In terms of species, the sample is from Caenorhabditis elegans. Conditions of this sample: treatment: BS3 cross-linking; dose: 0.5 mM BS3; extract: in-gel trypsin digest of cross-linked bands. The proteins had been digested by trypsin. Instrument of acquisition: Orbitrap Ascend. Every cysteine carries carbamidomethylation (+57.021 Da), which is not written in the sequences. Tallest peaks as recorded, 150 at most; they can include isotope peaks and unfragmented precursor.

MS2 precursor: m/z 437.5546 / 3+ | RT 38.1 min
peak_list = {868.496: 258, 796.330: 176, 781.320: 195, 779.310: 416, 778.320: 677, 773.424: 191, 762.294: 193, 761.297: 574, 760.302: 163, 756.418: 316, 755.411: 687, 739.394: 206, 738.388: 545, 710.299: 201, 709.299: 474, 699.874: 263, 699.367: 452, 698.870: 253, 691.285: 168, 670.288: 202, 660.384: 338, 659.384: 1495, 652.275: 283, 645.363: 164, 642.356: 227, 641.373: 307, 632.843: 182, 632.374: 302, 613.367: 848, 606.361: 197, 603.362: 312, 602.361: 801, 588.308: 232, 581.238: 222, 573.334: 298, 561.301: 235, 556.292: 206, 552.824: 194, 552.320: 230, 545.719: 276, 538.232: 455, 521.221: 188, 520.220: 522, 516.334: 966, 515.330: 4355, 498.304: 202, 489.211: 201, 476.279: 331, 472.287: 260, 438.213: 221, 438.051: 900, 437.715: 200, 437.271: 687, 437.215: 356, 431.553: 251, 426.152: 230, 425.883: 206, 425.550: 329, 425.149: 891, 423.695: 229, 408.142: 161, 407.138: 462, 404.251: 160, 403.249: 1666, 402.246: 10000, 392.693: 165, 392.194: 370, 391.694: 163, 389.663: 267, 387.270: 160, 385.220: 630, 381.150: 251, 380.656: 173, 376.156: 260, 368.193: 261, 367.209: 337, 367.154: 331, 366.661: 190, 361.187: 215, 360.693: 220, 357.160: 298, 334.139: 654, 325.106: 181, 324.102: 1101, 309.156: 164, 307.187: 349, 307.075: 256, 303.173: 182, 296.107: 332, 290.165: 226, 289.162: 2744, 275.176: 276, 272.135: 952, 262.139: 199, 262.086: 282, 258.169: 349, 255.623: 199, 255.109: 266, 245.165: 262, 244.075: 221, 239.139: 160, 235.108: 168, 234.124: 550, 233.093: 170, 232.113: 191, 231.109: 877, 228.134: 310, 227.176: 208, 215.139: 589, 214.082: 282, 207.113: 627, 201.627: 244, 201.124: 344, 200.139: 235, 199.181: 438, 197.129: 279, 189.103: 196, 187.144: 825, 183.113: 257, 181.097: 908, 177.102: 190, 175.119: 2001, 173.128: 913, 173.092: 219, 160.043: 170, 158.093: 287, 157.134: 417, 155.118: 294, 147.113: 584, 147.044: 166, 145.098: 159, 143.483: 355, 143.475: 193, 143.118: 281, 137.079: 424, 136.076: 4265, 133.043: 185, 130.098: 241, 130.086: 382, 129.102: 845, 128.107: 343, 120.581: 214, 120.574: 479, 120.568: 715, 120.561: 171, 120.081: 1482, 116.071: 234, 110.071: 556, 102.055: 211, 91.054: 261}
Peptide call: YCTLNGSILNR - confident
Modified residues: only the fixed ones
Formula: C55H91N17O18S
Calculated mass: 1309.6449 Da
Bond coverage: 9 of 10
Taxon: Caenorhabditis elegans
Measured neutral mass: 1309.642 Da
Assignments:
Imm-C(cam) 133.043
Imm-Y 136.076
Imm-Y iso1 137.079
y1-NH3 158.093
internal-SI-CO 173.128
y1 175.119
internal-SI-H2O 183.113
internal-TL-CO 187.144
internal-TL-H2O 197.129
internal-IL-CO 199.181
internal-LN-CO 200.139
internal-SI 201.124
internal-TL 215.139
internal-IL 227.176
internal-LN 228.134
internal-CT-H2O 244.075
y4²⁺ 258.169
internal-CT 262.086
y2-NH3 272.135
y2 289.162
y2 iso1 290.165
a2 296.107
b2 324.102
b2 iso1 325.106
y3-NH3 385.220
y3 402.246
y3 iso1 403.249
y3 iso2 404.251
b3-H2O 407.138
b3-H2O iso1 408.142
b3 425.149
b3 iso1 426.152
p-H2O³⁺ 431.553
internal-CTLN 489.211
y4-NH3 498.304
y4 515.330
y4 iso1 516.334
b4-H2O 520.220
b4-H2O iso1 521.221
b4 538.232
y5 602.361
y5 iso1 603.362
y6-H2O 641.373
y6-NH3 642.356
b5 652.275
y6 659.384
y6 iso1 660.384
b6-H2O 691.285
b6 709.299
b6 iso1 710.299
y7-H2O 755.411
y7-H2O iso1 756.418
y7 773.424
b7-H2O 778.320
b7-NH3 779.310
b7 796.330
y8-H2O 868.496